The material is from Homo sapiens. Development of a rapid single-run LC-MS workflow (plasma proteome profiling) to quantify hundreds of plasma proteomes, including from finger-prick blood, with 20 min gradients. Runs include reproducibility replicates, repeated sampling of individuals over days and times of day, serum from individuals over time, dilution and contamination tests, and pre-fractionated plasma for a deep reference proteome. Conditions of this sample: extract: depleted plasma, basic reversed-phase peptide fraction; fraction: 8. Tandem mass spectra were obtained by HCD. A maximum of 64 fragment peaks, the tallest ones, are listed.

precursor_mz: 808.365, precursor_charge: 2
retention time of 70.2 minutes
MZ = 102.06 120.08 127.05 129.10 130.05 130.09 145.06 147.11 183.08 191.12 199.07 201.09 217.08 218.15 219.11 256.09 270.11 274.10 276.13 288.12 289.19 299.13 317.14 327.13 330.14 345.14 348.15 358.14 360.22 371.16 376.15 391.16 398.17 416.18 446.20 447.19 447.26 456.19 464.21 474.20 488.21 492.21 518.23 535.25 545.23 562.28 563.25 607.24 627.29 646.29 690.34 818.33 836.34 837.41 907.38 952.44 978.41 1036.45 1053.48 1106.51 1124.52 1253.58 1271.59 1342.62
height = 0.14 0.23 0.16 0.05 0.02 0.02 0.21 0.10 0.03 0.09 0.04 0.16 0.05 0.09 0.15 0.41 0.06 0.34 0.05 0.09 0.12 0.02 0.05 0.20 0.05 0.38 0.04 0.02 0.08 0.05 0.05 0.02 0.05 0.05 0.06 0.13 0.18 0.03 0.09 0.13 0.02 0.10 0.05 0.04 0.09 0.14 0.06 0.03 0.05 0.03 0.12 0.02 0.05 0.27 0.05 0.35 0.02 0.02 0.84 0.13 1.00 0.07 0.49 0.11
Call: GSEAFATDFQDSAAAK (99%)
Modified residues: none; Matched intensity: 91%; Source protein: Alpha-1-antichymotrypsin (SERPINA3, P01011); Location: 162-177; Organism: Homo sapiens; Order taken from the database: G1-S2
Fragment assignments: y1+ = 147.11, y2+ = 218.15, y3+ = 289.19, y4+ = 360.22, y5+ = 447.26, y6+ = 562.28, y7+ = 690.34, y8+ = 837.41, y9+ = 952.44, y10+ = 1053.48, y11+ = 1124.52, y12+ = 1271.59, y13+ = 1342.62, b2+ = 145.06, b3+ = 274.10, b4+ = 345.14, b5+ = 492.21, b6+ = 563.25, y1-H2O+ = 129.10, y1-NH3+ = 130.09, y11-H2O+ = 1106.51, y12-H2O+ = 1253.58, y12-H2O++ = 627.29, b2-H2O+ = 127.05, b3-H2O+ = 256.09, b4-H2O+ = 327.13, b5-H2O+ = 474.20, b6-H2O+ = 545.23, b7-H2O+ = 646.29, a4+ = 317.14, a5+ = 464.21, a6+ = 535.25, EA-H2O internal = 183.08, AF-CO internal = 191.12, SE-H2O internal = 199.07, EA internal = 201.09, SE internal = 217.08, AF internal = 219.11, SEA-H2O internal = 270.11, FQ internal = 276.13, SEA internal = 288.12, EAF-H2O internal = 330.14, EAF internal = 348.15, DFQ internal = 391.16, imm(E) = 102.06, imm(F) = 120.08